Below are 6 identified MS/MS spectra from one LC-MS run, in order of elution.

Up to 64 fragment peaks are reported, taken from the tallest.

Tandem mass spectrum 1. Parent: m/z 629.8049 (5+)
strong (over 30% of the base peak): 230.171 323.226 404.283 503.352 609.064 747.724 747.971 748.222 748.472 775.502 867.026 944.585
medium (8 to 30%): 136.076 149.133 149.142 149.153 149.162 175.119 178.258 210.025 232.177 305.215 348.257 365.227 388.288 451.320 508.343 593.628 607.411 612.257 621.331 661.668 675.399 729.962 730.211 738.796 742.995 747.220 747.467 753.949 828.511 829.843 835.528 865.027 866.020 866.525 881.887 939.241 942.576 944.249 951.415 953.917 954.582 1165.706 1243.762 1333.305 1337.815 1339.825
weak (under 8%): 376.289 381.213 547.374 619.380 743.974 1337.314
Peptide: [TMTpro]-VVPEK[TMTpro]GTADK[TMTpro]K[TMTpro]PAVGK[TMTpro] 90%
PTMs: a TMTpro tag on the N-terminus, a TMTpro tag on K5, a TMTpro tag on K10, a TMTpro tag on K11 and a TMTpro tag on K16 | Mass error: +5.3 ppm | Explained intensity: 18%
Assignments: y5 775.502, b1 404.283, b2 503.352, y2 508.343, intact tag 305.215, y1 451.320, y3 607.411, y7+++ 547.374, a1 376.289

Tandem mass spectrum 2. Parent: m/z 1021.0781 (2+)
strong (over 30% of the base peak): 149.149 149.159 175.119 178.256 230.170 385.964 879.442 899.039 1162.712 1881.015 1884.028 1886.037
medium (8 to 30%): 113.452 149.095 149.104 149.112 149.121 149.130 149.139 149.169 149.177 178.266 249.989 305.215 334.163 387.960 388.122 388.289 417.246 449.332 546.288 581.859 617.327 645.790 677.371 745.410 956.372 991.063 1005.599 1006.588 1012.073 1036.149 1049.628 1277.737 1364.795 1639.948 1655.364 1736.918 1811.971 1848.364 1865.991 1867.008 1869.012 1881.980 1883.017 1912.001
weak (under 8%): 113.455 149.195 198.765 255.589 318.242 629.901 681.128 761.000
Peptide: [Acetyl]-SDK[TMTpro]SDLK[TMTpro]AELER 99%
PTMs: acetylation on the N-terminus, a TMTpro tag on K3 and a TMTpro tag on K7 | Mass error: +3.3 ppm | Explained intensity: 28%
Assignments: y7 1162.712, y10++ 899.039, y1 175.119, b5 879.442, y3 417.246, p-H2O++ 1012.073, y5 617.327, intact tag 305.215, y6 1049.628, y4 546.288, y7++ 581.859, y8 1277.737, b3 677.371

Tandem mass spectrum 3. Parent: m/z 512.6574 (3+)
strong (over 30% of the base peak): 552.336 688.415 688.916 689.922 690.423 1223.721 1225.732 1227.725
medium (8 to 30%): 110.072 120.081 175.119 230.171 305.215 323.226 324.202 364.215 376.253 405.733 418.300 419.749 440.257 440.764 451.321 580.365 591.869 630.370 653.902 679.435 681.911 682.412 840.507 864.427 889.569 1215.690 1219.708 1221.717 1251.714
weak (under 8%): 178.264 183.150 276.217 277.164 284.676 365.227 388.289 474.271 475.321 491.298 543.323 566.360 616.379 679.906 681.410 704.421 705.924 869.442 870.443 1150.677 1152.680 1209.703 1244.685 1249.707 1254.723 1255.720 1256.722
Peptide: [TMTpro]-WRPLVEK[TMTpro] 90%
PTMs: a TMTpro tag on the N-terminus and a TMTpro tag on K7 | Mass error: +1.5 ppm | Explained intensity: 16%
Assignments: y1 451.321, intact tag 305.215, b2-NH3 630.370, y2 580.365, y5 889.569, b3-NH3++ 364.215, y3 679.435, b4-NH3 840.507, b2++ 324.202, b1 491.298, b6++ 543.323

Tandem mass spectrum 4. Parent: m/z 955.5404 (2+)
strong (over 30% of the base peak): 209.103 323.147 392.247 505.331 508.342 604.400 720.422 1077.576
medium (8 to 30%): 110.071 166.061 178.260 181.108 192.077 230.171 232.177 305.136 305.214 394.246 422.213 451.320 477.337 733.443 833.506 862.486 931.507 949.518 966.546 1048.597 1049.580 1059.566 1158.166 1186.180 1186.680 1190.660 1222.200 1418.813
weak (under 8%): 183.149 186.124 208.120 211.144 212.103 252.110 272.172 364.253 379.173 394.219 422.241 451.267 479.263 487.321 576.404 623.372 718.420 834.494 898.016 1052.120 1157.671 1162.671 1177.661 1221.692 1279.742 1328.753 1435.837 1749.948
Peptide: [TMTpro]-SLVEESQLPDGK[TMTpro] 99%
PTMs: a TMTpro tag on the N-terminus and a TMTpro tag on K12 | Mass error: +0.5 ppm | Explained intensity: 58%
Assignments: y4 720.422, y2 508.342, b3 604.400, b7 1077.576, b1 392.247, b2 505.331, b5 862.486, b4 733.443, b8 1190.660, b7-H2O 1059.566, y5 833.506, b6 949.518, intact tag 305.214, y1 451.320, a7 1049.580, a2 477.337, y7 1048.597, b6-H2O 931.507, a3 576.404, int(LP-CO) 183.149, a8 1162.671, y3 623.372, b2-H2O 487.321, a1 364.253, int(LP) 211.144, a5 834.494

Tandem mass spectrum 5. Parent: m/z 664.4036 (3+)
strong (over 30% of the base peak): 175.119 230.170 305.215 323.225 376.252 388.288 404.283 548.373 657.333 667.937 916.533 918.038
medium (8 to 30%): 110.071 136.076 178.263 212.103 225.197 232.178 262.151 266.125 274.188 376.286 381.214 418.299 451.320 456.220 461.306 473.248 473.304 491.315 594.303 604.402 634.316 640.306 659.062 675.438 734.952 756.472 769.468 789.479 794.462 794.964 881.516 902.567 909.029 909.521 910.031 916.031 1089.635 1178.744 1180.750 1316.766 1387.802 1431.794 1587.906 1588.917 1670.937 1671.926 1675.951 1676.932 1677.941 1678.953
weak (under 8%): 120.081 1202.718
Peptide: [TMTpro]-VSLANLK[TMTpro]PSPNSR 99%
PTMs: a TMTpro tag on the N-terminus and a TMTpro tag on K7 | Mass error: +3.5 ppm | Explained intensity: 42%
Assignments: y6 657.333, intact tag 305.215, y1 175.119, b1 404.283, b7++ 667.937, y2 262.151, a1 376.286, b5 789.479, y4-NH3 456.220, y4 473.248, b4 675.438, y12++ 13C 794.964, b2 491.315, b3 604.402, b6 902.567, y7 1089.635, y12 13C 1588.917, b2-H2O 473.304, y12++ 794.462, y6-NH3 640.306, y10 1387.802, y12 1587.906, y9 1316.766, y8 1202.718

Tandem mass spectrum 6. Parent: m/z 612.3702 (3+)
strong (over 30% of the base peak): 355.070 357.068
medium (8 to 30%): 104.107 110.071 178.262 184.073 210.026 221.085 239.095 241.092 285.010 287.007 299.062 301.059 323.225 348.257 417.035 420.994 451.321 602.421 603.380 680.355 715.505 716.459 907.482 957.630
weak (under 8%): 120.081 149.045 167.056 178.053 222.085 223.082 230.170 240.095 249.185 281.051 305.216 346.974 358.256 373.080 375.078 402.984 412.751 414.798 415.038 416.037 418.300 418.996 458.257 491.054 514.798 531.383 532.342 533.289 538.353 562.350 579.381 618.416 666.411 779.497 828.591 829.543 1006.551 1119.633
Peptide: [TMTpro]-VQAILVNIFGGIMR 90%
PTMs: a TMTpro tag on the N-terminus | Mass error: +3.5 ppm | Explained intensity: 13%
Assignments: b3 603.380, b4 716.459, y6 680.355, y8 907.482, y5 533.289, b5 829.543, y4-H2O 458.257, intact tag 305.216, b2 532.342, y9 1006.551, immonium F 120.081, y10 1119.633
Probable second peptide in the scan: [TMTpro]-LIALLEVLSQK[TMTpro] (3+), giving y1 451.321, b2 531.383, y2 579.381, b3 602.421, y3 666.411, b4 715.505, y4 779.497, b5 828.591, b6 957.630

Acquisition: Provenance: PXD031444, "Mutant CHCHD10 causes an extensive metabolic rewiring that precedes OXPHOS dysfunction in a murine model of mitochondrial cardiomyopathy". The material is from Mus musculus. Recorded for this sample: material: heart. Proteolysis: trypsin. Tandem mass spectra were obtained on Orbitrap Fusion Lumos by means of HCD fragmentation.